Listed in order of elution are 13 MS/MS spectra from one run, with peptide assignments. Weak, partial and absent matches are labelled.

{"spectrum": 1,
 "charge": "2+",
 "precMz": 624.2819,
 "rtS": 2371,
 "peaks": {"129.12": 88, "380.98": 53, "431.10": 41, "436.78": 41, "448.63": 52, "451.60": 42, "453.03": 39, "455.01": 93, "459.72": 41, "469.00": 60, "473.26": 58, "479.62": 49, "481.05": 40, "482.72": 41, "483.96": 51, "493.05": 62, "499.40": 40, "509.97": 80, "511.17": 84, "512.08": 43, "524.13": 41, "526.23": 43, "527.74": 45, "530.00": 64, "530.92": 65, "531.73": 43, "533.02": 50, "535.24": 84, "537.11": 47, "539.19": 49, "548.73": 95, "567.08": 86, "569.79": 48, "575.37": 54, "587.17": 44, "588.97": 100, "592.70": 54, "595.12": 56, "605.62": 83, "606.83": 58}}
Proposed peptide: KLSM(+15.99)SNTT(+79.97)NR - unlikely; else KLSM(+15.99)SNT(+79.97)TNR - unlikely; else KLS(+79.97)M(+15.99)SNTTNR - unlikely; else KLSM(+15.99)S(+79.97)NTTNR - unlikely
The peaks do not settle the modification site.
Matched peaks (top candidate):
473.26: y(4)-H3PO4
575.37: p-H3PO4^2

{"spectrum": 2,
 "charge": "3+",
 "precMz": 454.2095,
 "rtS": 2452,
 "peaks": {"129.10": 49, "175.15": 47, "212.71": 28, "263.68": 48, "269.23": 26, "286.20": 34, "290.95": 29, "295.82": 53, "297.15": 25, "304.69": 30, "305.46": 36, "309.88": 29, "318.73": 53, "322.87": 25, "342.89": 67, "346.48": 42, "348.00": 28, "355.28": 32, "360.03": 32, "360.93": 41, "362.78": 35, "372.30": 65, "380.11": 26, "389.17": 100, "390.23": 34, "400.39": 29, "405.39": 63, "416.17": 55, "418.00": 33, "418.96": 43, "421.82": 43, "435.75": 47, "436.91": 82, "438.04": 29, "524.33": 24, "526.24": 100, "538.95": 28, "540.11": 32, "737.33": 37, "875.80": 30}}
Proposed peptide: ERS(+79.97)PSPTHVDR - likely; else ERSPS(+79.97)PTHVDR - unlikely
The peaks do not settle the modification site.
Matched peaks (top candidate):
526.24: y(4)
389.17: y(3)
175.15: y(1)
421.82: p-H3PO4^3
362.78: y(6)^2
390.23: y(3) 13C
286.20: b(2)
418.00: b(7)^2
269.23: b(2)-NH3

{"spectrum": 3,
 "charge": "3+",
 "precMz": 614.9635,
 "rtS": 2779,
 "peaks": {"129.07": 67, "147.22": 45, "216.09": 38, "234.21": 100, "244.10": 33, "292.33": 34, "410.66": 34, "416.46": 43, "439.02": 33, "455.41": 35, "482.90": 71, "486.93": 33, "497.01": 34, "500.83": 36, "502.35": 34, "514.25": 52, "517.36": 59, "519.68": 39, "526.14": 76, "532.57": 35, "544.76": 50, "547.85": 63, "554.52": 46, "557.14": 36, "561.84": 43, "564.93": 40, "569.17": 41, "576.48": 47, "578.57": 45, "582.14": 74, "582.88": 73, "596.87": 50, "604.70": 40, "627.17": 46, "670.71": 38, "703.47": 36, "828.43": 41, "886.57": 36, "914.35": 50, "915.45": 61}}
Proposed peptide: RQVAATASEKS(+79.97)DIGDSK - probable
PTMs: phosphorylation on S11
Mass error: +9.0 ppm
Matched peaks:
234.21: y(2)
526.14: b(5)
582.14: p-H3PO4^3
129.07: a(1) or y(1)-H2O
914.35: b(9)
147.22: y(1)
455.41: b(4)

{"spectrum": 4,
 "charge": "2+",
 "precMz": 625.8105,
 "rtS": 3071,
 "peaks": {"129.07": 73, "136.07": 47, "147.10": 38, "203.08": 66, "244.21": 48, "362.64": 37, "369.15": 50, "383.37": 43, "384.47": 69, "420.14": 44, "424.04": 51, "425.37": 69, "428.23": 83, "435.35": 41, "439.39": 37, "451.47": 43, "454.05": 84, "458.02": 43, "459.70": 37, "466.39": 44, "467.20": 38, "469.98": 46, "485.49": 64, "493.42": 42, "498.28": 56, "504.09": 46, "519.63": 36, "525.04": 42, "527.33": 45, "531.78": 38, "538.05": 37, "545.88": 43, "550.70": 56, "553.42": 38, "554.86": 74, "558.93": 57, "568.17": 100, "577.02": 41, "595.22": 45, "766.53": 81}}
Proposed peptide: SDTT(+79.97)PIKPSPK - probable
PTMs: phosphorylation on T4
Mass error: +8.7 ppm
Matched peaks:
428.23: y(4)
766.53: y(7)
203.08: b(2)
244.21: y(2)
525.04: y(9)^2
577.02: p-H3PO4^2
147.10: y(1)

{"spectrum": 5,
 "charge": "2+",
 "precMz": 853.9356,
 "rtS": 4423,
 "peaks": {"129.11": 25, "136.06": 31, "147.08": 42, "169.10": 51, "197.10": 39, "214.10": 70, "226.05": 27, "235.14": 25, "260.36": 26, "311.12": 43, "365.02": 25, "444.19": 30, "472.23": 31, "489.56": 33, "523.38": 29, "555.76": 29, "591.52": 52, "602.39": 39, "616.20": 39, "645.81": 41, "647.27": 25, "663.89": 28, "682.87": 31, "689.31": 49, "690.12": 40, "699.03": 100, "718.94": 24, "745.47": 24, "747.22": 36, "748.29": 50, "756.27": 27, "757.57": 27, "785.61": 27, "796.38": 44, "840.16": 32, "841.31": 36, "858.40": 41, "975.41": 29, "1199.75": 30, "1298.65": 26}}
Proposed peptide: VNPVGSS(+79.97)KLEQNNIK - possible; else VNPVGS(+79.97)SKLEQNNIK - possible
The peaks do not settle the modification site.
Matched peaks (top candidate):
699.03: y(12)^2
214.10: b(2)
311.12: b(3)
147.08: y(1)
858.40: y(7)
616.20: y(5)
197.10: b(2)-NH3
747.22: y(13)^2
1298.65: y(12)-H3PO4
129.11: y(1)-H2O
745.47: y(6)

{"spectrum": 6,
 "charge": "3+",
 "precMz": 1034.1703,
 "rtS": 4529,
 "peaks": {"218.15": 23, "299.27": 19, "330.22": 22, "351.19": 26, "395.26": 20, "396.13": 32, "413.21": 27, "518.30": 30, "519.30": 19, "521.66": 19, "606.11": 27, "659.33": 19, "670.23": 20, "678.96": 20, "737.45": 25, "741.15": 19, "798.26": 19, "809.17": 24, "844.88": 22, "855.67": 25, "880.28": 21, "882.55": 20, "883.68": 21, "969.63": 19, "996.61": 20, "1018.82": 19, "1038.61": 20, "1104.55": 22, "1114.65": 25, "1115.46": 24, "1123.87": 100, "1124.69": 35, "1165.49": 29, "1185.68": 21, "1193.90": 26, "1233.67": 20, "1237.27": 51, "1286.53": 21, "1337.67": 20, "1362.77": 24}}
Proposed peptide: NSQTVSGT(+79.97)PITQTESKKEENETISNVAK - possible; else NSQTVS(+79.97)GTPITQTESKKEENETISNVAK - unlikely; else NSQT(+79.97)VSGTPITQTESKKEENETISNVAK - unlikely
The peaks do not settle the modification site.
Matched peaks (top candidate):
1123.87: y(20)^2
1237.27: y(23)-H3PO4^2
518.30: y(5)
413.21: b(4)-H2O or y(4)-H2O
1193.90: y(22)-H3PO4^2
1114.65: y(20)-H2O^2
218.15: y(2)
1104.55: y(10)
330.22: b(3)
1233.67: y(11)
1018.82: y(18)^2
299.27: y(3)-H2O

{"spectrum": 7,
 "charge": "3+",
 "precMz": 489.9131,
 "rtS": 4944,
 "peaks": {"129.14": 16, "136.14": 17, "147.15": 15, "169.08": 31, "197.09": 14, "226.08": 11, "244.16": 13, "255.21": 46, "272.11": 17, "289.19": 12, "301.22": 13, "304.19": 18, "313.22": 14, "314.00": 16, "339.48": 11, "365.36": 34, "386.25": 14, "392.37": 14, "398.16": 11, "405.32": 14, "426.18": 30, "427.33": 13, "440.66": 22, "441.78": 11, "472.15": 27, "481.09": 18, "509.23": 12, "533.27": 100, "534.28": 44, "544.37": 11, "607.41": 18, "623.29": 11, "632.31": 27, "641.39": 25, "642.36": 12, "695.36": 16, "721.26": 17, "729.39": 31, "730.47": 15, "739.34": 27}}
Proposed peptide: RSS(+79.97)ITNPVFNPR - possible; else RS(+79.97)SITNPVFNPR - unlikely; else RSSIT(+79.97)NPVFNPR - unlikely
The peaks do not settle the modification site.
Matched peaks (top candidate):
533.27: y(4)
534.28: y(4) 13C
365.36: y(6)^2
729.39: y(6)
426.18: b(4)-H3PO4
632.31: y(5)
739.34: b(6)
721.26: b(6)-H2O
272.11: y(2)
129.14: a(1)
730.47: y(6) 13C
386.25: y(3)
313.22: b(5)^2 or b(3)-H3PO4
244.16: b(2)
226.08: b(2)-H2O

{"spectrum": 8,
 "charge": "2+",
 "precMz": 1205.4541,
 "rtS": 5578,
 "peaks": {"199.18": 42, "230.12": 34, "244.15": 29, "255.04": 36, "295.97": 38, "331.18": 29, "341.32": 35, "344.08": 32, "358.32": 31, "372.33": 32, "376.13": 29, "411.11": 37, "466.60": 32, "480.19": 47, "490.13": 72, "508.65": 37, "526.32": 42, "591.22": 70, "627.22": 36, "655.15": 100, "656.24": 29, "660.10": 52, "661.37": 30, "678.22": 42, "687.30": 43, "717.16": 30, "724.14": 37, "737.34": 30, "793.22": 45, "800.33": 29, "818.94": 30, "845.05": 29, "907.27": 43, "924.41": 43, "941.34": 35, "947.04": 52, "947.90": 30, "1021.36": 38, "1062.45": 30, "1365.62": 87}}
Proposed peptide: LLS(+79.97)DDEYEDDNNNDSTNNDK - confident
PTMs: phosphorylation on S3
Mass error: +7.1 ppm
Matched peaks:
655.15: b(6)-H3PO4
1365.62: y(12)
490.13: y(4)
591.22: y(5)
793.22: y(7)
907.27: y(8)
678.22: y(6)
199.18: a(2)
526.32: b(5)-H3PO4
1021.36: y(9)
411.11: b(4)-H3PO4
1062.45: b(9)-H3PO4
244.15: y(2)-H2O
376.13: y(3) or b(3)-H2O
656.24: b(6)-H3PO4 13C

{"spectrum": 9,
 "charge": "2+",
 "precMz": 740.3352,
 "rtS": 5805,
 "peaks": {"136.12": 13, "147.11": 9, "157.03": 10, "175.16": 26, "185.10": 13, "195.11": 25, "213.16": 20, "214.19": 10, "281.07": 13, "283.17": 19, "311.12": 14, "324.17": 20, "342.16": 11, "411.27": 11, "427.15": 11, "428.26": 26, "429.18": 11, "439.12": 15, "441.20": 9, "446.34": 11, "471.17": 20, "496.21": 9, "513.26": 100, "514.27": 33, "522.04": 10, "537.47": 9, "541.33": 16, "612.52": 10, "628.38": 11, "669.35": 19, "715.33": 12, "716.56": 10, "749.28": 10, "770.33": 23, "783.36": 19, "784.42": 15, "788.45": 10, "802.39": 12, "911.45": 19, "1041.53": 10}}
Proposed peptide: (+42.01)-S(+79.97)TEEQNGVPLQR - possible; else (+42.01)-ST(+79.97)EEQNGVPLQR - possible
The peaks do not settle the modification site.
Matched peaks (top candidate):
513.26: y(4)
514.27: y(4) 13C
175.16: y(1)
770.33: b(7)-H3PO4
213.16: b(2)-H3PO4
471.17: b(4)-H3PO4
669.35: y(6)
783.36: y(7)
911.45: y(8)
311.12: b(2)
342.16: b(3)-H3PO4
157.03: y(1)-H2O
496.21: y(4)-NH3

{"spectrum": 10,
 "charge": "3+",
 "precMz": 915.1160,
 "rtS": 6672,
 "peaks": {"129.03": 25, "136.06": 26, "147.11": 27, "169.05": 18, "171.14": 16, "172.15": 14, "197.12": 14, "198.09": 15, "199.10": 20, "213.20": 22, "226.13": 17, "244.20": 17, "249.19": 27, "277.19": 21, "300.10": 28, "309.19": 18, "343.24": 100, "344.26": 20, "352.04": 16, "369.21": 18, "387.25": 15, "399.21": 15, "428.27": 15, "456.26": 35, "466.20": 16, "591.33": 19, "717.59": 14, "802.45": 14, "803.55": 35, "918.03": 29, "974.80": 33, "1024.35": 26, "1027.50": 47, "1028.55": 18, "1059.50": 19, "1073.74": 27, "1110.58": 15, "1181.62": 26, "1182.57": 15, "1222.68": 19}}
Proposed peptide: GNQSLVVLTESKGEYENET(+79.97)ELPVK - likely; else GNQSLVVLTES(+79.97)KGEYENETELPVK - unlikely; else GNQSLVVLT(+79.97)ESKGEYENETELPVK - unlikely
The peaks do not settle the modification site.
Matched peaks (top candidate):
343.24: y(3)
456.26: y(4)
803.55: b(15)^2
974.80: y(17)-H3PO4^2
918.03: y(16)-H3PO4^2
300.10: b(3)
147.11: y(1)
136.06: Imm-Y
1024.35: y(18)-H3PO4^2 or b(10)-NH3
129.03: y(1)-H2O
1222.68: y(21)^2
369.21: b(4)-H2O
387.25: b(4)
399.21: y(7)-H3PO4^2
1110.58: b(11)-H2O

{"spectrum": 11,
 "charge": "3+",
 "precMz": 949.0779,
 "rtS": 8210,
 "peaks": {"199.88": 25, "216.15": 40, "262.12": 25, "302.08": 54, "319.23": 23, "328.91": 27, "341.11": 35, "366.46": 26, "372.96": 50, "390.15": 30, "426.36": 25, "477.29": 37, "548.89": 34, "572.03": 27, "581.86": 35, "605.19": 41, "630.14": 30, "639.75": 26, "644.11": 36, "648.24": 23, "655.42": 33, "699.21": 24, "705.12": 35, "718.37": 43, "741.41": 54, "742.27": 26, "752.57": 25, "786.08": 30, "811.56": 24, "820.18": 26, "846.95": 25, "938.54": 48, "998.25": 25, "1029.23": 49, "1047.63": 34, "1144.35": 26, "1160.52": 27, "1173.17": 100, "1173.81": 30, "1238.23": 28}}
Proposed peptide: S(+79.97)PSHDNEAGSVDNSEIS(+79.97)QLLQSAATK - possible; else S(+79.97)PSHDNEAGS(+79.97)VDNSEISQLLQSAATK - unlikely; else S(+79.97)PSHDNEAGSVDNS(+79.97)EISQLLQSAATK - unlikely; else S(+79.97)PS(+79.97)HDNEAGSVDNSEISQLLQSAATK - unlikely
The peaks do not settle the modification site.
Matched peaks (top candidate):
718.37: y(7)
605.19: y(6)
477.29: y(5)
390.15: y(4)
1144.35: b(11)-NH3
820.18: b(8)-H3PO4
811.56: b(16)-H3PO4^2
319.23: y(3)

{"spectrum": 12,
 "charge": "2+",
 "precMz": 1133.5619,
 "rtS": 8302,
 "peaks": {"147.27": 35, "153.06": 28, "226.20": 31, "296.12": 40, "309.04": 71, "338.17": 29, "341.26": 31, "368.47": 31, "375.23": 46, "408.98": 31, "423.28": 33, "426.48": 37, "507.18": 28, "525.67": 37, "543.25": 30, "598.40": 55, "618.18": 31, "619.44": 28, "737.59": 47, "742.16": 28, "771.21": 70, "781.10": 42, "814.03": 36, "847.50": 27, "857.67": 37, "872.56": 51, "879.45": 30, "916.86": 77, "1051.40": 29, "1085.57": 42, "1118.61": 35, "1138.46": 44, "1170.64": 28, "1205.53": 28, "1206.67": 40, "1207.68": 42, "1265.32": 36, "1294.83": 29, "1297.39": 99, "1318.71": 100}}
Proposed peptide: LSIT(+79.97)PQDIISSNIGENELSR - likely; else LS(+79.97)ITPQDIISSNIGENELSR - unlikely
The peaks do not settle the modification site.
Matched peaks (top candidate):
1318.71: y(12)
737.59: b(7)-H3PO4
375.23: y(3)
296.12: b(3)-H2O
1118.61: y(10)
618.18: y(5)
1205.53: y(11)

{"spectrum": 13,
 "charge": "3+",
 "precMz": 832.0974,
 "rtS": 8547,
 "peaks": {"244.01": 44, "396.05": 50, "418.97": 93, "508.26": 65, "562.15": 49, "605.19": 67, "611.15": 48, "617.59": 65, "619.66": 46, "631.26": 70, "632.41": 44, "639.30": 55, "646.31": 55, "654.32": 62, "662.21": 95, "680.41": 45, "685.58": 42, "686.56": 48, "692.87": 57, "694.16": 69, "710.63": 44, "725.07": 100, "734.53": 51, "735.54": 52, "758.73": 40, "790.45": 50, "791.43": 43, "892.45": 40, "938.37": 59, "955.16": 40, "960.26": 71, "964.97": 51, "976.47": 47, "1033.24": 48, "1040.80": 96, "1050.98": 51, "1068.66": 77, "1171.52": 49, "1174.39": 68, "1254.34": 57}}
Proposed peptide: SLTTVQS(+79.97)PPLESVVSVQGSVPFR - likely; else SLTTVQSPPLES(+79.97)VVSVQGSVPFR - unlikely; else S(+79.97)LTTVQSPPLESVVSVQGSVPFR - unlikely
The peaks do not settle the modification site.
Matched peaks (top candidate):
662.21: y(6)
418.97: y(3)
631.26: y(12)^2
1174.39: y(11)
605.19: y(5)
617.59: b(11)^2
790.45: y(7)
976.47: y(9)
710.63: b(13)^2 or b(14)-H3PO4^2

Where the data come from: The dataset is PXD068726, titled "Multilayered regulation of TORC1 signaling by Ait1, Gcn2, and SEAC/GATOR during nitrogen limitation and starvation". Sample organism: Saccharomyces cerevisiae. The study examines how the TORC1 regulators Ait1, Gcn2 and SEAC/GATOR tune TORC1 signalling in budding yeast as cells shift from glutamine to proline medium and then to complete nitrogen starvation. Phosphoproteomics, with total protein measured from the enrichment flow-through, is compared across mutant strains and nitrogen conditions. Proteins reduced/alkylated (TCEP, iodoacetamide), digested with LysC then trypsin, C18 desalted, phosphopeptides enriched with Ti(IV)-IMAC (flow-through kept for total protein); label-free LC-MS/MS on Orbitrap Fusion Lumos. enzyme=trypsin. Mass spectrometer used: Orbitrap Fusion Lumos. Low-resolution MS/MS; allow 0.5 m/z on fragment masses.